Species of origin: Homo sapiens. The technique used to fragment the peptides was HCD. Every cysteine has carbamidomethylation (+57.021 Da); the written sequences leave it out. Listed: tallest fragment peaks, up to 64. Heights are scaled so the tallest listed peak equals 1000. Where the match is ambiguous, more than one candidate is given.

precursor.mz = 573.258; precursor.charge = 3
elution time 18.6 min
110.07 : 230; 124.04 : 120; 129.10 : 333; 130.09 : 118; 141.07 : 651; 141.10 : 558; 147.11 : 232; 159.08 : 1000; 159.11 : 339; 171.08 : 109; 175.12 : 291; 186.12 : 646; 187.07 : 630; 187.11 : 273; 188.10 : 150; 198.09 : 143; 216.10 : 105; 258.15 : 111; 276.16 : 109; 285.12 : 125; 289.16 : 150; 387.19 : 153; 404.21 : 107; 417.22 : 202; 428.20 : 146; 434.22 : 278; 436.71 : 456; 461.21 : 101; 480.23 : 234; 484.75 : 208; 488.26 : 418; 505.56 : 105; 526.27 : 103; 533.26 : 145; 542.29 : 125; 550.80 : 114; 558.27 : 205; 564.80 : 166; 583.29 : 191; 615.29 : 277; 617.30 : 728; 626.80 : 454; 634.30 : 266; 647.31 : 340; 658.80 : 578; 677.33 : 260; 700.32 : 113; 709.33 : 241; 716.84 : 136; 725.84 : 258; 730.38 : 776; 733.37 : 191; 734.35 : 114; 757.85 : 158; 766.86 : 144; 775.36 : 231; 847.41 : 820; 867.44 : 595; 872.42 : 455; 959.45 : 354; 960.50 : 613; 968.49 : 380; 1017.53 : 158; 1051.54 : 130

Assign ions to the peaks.
y1 = 175.12; y2 = 289.16; y3 = 417.22; y4 = 488.26; y5 = 617.30; y6 = 730.38; y7 = 867.44; y7++ = 434.22; y8 = 968.49; y8++ = 484.75; y9++ = 558.27; y10++ = 615.29; y11++ = 658.80; y12++ = 709.33; b2 = 187.07; y9-CH4SO++ = 526.27; y10-CH4SO++ = 583.29; y11-CH4SO++ = 626.80; y12-CH4SO++ = 677.33; y12-H2O++ = 700.32; a2 = 159.08; immonium H = 110.07

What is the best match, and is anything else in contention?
{"GENTSNM[Oxidation]THLEAQNR": 0.99}

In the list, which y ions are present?
y1, y2, y3, y4, y5, y6, y7, y8, y9, y10, y11 and y12.

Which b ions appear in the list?
b2.

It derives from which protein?
PDZ and LIM domain protein 1 (PDLIM1, O00151), residues 55 to 69.

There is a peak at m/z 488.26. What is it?
The ion observed at m/z 488.26 is y4. It represents the last 4 residues (AQNR), charge 1+.